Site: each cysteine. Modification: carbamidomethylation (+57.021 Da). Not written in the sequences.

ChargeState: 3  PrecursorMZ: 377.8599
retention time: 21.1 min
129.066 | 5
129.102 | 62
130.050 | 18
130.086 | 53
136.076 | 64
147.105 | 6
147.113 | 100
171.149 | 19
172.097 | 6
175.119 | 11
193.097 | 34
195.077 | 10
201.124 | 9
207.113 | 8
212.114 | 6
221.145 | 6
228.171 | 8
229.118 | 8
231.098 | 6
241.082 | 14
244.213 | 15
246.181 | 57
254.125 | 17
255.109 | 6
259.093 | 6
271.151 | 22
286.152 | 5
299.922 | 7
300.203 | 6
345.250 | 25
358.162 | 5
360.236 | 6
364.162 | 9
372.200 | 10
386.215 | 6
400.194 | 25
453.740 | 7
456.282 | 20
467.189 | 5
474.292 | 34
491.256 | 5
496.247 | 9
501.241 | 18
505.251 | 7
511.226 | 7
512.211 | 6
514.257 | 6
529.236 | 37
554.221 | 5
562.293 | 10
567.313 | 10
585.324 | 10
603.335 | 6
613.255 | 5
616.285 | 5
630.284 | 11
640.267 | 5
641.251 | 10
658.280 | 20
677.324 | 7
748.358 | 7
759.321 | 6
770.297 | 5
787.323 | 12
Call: NREEEEVVK (99%)
Modifications: none
Bond coverage: 7 of 8
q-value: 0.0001
Protein match: Uncharacterized protein (EHI_068510, C4LU42)
Position in protein: 393-401
Precursor neutral mass: 1130.558 Da
Identified fragments: 147.113 y1 +K; 246.181 y2 +V; 345.250 y3 +V; 474.292 y4 +E; 603.335 y5 +E; 271.151 b2 +NR; 400.194 b3 +E; 529.236 b4 +E; 658.280 b5 +E; 787.323 b6 +E; 129.102 y1-18; 130.086 y1-17; 228.171 y2-18; 456.282 y4-18; 585.324 y5-18; 254.125 b2-17; 511.226 b4-18; 512.211 b4-17; 640.267 b5-18; 641.251 b5-17; 770.297 b6-17; 372.200 a3; 501.241 a4; 630.284 a5; 201.124 EV-28 internal; 229.118 EV internal; 231.098 EE-28 internal; 241.082 EE-18 internal; 259.093 EE internal; 286.152 RE internal; 358.162 EEV internal

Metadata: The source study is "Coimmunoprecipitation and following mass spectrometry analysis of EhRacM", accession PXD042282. Sample from Entamoeba histolytica HM-1:IMSS. Sample conditions: strain: HM-1:IMSS; material: trophozoites; genotype: empty vector (pEhEx-HA mock); treatment: DSP crosslinking; medium: BIS medium; extract: anti-HA co-immunoprecipitation eluate. Digestion of the proteins employed trypsin. MS/MS acquired on Orbitrap Fusion Lumos.